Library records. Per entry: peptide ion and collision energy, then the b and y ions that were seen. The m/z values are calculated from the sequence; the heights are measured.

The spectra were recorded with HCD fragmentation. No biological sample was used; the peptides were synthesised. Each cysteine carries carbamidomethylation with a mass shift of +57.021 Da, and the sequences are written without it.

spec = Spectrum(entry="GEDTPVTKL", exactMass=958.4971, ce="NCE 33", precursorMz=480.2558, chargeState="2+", Mz=[132.1019,187.0713,260.1969,279.1865,302.0983,329.7103,361.2445,403.1460,460.3130,557.3657,599.2672,658.4134,700.3148,773.4404,828.4098], rel_int=[7,70,34,20,28,2,51,19,9,100,2,22,2,43,1], ann=["y1","b2","y2","y5^2","b3","y6^2","y3","b4","y4","y5","b6","y6","b7","y7","b8"])

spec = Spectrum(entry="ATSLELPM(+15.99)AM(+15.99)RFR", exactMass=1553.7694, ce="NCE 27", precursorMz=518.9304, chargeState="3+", Mz=[173.0921,175.1190,260.1241,373.2082,422.2018,470.7282,527.2703,591.7916,648.3336,691.8496,742.3734], rel_int=[16,2,1,1,1,21,24,64,28,100,6], ann=["b2","y1","b3","b4","y6^2","y7^2","y8^2","y9^2","y10^2","y11^2","y12^2"])

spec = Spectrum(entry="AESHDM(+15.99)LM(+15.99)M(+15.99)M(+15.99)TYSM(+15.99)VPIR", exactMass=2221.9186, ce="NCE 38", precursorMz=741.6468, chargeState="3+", Mz=[175.1190,201.0870,385.2558,425.1779,474.1835,484.3242,540.2049,631.3596,687.2403,718.3916,800.3243,881.4550,947.3597,982.5026], rel_int=[86,13,100,8,16,33,36,10,36,64,41,58,26,33], ann=["y1","b2","y3","b4","b8^2","y4","b5","y5","b6","y6","b7","y7","b8","y8"])

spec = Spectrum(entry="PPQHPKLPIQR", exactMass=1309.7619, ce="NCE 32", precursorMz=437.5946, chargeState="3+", Mz=[175.1190,195.1128,257.1608,303.1775,323.1714,343.1927,399.7347,416.2616,426.2767,460.2303,494.8062,513.3143,607.3618,626.3984,685.3780,754.4934,851.5461,988.6050], rel_int=[28,2,25,4,8,18,12,4,11,29,11,100,35,34,8,3,46,4], ann=["y1","b2","y4^2","y2","b3","b6^2","b7^2","y3","y7^2","b4","y8^2","y4","y10^2","y5","b6","y6","y7","y8"])

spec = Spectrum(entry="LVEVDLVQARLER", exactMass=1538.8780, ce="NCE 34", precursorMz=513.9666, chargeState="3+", Mz=[175.1190,213.1598,342.2024,386.7249,436.2591,492.8011,550.3146,599.8488,664.3701,713.9042,772.4424], rel_int=[13,17,4,2,5,28,18,28,100,18,2], ann=["y1","b2","b3","y6^2","y7^2","y8^2","y9^2","y10^2","y11^2","y12^2","y6"])

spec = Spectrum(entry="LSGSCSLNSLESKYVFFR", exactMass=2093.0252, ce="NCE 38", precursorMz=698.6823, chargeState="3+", Mz=[175.1190,201.1234,258.1448,322.1874,469.2558,505.2075,568.3242,638.3402,695.3617,731.3875,795.4197,859.4825,946.5145,1075.5571,1188.6411,1275.6732,1389.7162], rel_int=[100,81,27,40,49,11,59,11,37,85,14,36,92,80,49,69,64], ann=["y1","b2","b3","y2","y3","b5","y4","y10^2","y11^2","y5","y13^2","y6","y7","y8","y9","y10","y11"])

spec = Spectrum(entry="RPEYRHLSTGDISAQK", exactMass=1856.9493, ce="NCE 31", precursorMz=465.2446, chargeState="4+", Mz=[147.1128,217.1239,254.1611,273.6659,275.1714,280.4806,346.2085,347.1859,351.6877,380.8685,383.2037,399.8756,420.2172,433.2405,438.2180,476.7592,504.9233,520.2752,546.3246,570.7991,599.3098,656.8233,661.3515,702.3682,713.3653,718.3730,756.8813,792.3999,819.4207], rel_int=[12,1,2,2,6,1,10,5,2,1,4,1,14,43,10,8,2,5,7,3,11,100,7,3,3,5,2,1,2], ann=["y1","y4^2","b2","y5^2","y2","b6^3","y3","b8^3","b5^2","b9^3","b3","b10^3","b6^2","y4","b11^3","b7^2","b13^3","b8^2","y5","b9^2","b10^2","b11^2","y6","b5","b12^2","y7","b13^2","b14^2","y8"])

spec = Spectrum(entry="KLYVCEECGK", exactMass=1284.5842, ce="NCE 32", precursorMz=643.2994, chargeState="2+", Mz=[147.1128,204.1343,242.1863,364.1649,391.6440,405.2496,441.1782,493.2075,504.3181,522.7099,622.2501,664.3487,782.2808,793.3913,881.3492,922.4339,1044.4125,1082.4645,1139.4860,1157.4966], rel_int=[7,13,18,35,1,12,1,17,10,2,15,3,61,3,49,6,100,3,4,47], ann=["y1","y2","b2","y3","y6^2","b3","y7^2","y4","b4","y8^2","y5","b5","y6","b6","y7","b7","y8","b8","b9","y9"])

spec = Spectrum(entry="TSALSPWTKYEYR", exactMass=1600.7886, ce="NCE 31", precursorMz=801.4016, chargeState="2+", Mz=[175.1190,189.0870,260.1241,338.1823,373.2082,430.2191,460.2402,467.2249,523.2587,557.2930,571.7851,615.3011,630.2882,671.8431,707.3617,743.3723,750.8777,758.3832,844.4199,859.4308,1045.5101,1135.5782,1142.5629,1229.5950,1264.6208,1342.6790,1413.7162,1427.6842,1500.7482], rel_int=[6,8,39,26,10,1,8,4,6,1,46,31,14,9,13,1,7,11,1,18,12,1,100,46,4,7,4,1,1], ann=["y1","b2","b3","y2","b4","y6^2","b5","y3","y7^2","b6","y8^2","y9^2","y4","y10^2","y11^2","b7","y12^2","y5","b8","y6","y7","b10","y8","y9","b11","y10","y11","b12","y12"])

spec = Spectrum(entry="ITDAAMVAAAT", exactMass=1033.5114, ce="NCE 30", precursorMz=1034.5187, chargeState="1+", Mz=[191.1026,215.1390,330.1660,401.2031,472.2402,603.2807,702.3491,773.3862,844.4233], rel_int=[4,18,22,36,100,96,50,47,20], ann=["y2","b2","b3","b4","b5","b6","b7","b8","b9"])

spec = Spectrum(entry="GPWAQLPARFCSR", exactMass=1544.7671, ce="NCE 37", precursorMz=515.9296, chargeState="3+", Mz=[155.0815,175.1190,262.1510,341.1608,398.6978,412.1979,422.1816,447.2242,503.7662,567.7955,569.2501,603.3140,696.3537,744.8801,893.4410], rel_int=[27,11,2,9,1,3,2,19,14,36,5,100,85,1,3], ann=["b2","y1","y2","b3","y6^2","b4","y3","y7^2","y8^2","y9^2","y4","y10^2","y11^2","y12^2","y7"])

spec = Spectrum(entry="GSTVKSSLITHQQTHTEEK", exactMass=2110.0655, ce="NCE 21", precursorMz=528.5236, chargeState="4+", Mz=[145.0608,147.1128,276.1554,413.5302,451.2249,487.7795,490.2633,506.2457,535.9496,546.9409,569.2678,589.6392,612.6464,619.7916,622.6620,655.6606,656.3446,676.3337,760.4199,873.5040,1000.4694], rel_int=[11,12,39,26,15,11,9,25,18,18,37,37,100,99,31,38,86,32,42,10,9], ann=["b2","y1","y2","y10^3","y11^3","b10^2","b14^3","y4","b15^3","y14^3","y9^2","y15^3","b17^3","y10^2","y16^3","b18^3","y17^3","y11^2","b8","b9","y8"])

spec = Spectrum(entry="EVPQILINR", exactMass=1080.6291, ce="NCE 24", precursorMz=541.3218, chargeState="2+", Mz=[175.1190,229.1183,289.1619,378.7400,402.2459,427.2664,476.8005,515.3300,567.3137,628.4141,756.4727,853.5254], rel_int=[1,4,1,1,3,100,1,6,1,5,2,13], ann=["y1","b2","y2","y6^2","y3","y7^2","y8^2","y4","b5","y5","y6","y7"])